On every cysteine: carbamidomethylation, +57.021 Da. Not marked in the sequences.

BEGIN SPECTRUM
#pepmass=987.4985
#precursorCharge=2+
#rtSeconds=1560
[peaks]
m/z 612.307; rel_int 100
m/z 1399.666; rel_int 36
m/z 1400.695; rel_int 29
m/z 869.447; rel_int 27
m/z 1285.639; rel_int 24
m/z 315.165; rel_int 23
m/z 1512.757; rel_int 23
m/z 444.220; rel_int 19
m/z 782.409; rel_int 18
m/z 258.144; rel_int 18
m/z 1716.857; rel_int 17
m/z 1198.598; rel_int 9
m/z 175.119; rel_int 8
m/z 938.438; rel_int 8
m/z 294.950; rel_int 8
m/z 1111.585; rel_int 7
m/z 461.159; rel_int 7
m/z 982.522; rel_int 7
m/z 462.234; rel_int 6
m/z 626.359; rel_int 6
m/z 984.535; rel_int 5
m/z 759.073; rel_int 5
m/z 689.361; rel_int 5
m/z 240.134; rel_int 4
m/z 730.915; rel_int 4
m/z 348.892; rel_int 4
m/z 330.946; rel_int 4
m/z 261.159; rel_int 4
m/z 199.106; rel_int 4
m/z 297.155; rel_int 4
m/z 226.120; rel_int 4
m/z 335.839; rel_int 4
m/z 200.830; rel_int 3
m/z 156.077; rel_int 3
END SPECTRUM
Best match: [Acetyl]-SKGFLNSSELSGLPAGPDR
Probability correct: 95%
Modified residues: acetylation on the N-terminus; Molecular formula: C85H136N24O30; Calculated monoisotopic mass: 1972.9854 Da; Mass error: -1.5 ppm; Matched intensity: 79%; Bond coverage: 13 of 18; Protein's organism: Homo sapiens
Peak identities: y6 at 612.307 | y14 at 1399.666 | y9 at 869.447 | y13 at 1285.639 | b3 at 315.165 | y15 at 1512.757 | y4 at 444.220 | y8 at 782.409 | b2 at 258.144 | y17 at 1716.857 | y12 at 1198.598 | y1 at 175.119 | y11 at 1111.585 | y10 at 982.522 | b4 at 462.234 | b6 at 689.361 | b2-18 at 240.134 | int FL at 261.159 | b3-18 at 297.155 | int PAG at 226.120

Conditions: Species: Homo sapiens. Protein amino groups acetylated, ubiquitin removed by USP2 catalytic core, freed lysine amines chemically tagged; ubiquitinated peptides isolated by COFRADIC fractionation; LC-MS/MS on Q Exactive. Conditions of this sample: run type: fraction series; strain: Jurkat; material: cell lysate; extract: ubiquitinated peptides (COFRADIC enrichment); method: Q Exactive. MS/MS fragmentation: HCD.